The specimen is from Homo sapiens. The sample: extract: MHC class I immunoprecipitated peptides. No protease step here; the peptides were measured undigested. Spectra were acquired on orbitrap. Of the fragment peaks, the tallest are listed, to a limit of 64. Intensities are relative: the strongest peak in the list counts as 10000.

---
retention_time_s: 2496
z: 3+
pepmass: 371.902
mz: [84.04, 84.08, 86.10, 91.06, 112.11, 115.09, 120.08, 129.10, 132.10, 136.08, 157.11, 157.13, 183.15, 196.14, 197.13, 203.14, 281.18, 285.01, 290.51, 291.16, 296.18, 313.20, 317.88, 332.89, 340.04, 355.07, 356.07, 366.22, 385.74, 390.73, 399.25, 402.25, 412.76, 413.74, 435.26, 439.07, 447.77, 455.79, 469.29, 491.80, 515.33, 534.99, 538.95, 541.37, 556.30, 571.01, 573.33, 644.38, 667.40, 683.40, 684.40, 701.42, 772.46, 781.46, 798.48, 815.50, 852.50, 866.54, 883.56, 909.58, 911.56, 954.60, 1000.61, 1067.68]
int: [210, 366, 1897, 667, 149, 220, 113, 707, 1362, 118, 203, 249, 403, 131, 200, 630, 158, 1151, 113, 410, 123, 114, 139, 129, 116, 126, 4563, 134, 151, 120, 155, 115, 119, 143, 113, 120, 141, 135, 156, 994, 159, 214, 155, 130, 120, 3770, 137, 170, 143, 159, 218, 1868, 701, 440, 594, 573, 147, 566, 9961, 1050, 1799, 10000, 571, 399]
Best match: RRPYKPIAL (confident, 99%)
Mods: none | Chemical formula: C52H88N16O11 | Cleavages seen: 6 of 8 | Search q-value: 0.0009 | Taxon: Homo sapiens | Neutral mass: 1112.684 Da
Assigned peaks: 84.08: immonium K-NH3, 86.10: immonium L/I, 132.10: y1, 136.08: immonium Y, 157.11: b2^2+, 203.14: y2, 296.18: b2-NH3, 390.73: b6-H2O^2+, 447.77: b7-NH3^2+, 491.80: b8^2+, 541.37: y5, 556.30: b4-NH3, 573.33: b4, 684.40: b5-NH3, 701.42: b5, 781.46: b6-NH3, 798.48: b6, 883.56: a7, 911.56: b7